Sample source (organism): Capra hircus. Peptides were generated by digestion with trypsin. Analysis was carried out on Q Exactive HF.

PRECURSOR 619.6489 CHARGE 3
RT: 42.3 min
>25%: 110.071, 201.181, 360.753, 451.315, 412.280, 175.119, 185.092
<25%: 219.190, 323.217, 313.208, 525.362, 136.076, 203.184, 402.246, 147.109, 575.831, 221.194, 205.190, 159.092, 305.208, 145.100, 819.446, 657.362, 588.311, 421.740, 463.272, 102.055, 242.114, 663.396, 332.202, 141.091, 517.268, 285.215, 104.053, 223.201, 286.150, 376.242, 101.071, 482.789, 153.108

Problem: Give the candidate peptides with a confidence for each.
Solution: [Acetyl]-AAGTSNYWEDLRK[iTRAQ8plex] [near certain, 99%]

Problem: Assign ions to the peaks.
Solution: imm(E) 102.055, imm(Y) 136.076, imm(W) 159.092, b2 185.092, b3 242.114, y3++ 360.753, y1 451.315, y5++ 482.789, y6++ 575.831, y7++ 657.362

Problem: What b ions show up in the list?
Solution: b2 and b3.

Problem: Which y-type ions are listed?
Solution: y1, y3, y5, y6 and y7.

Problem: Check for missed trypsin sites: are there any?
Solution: 1 (after R12).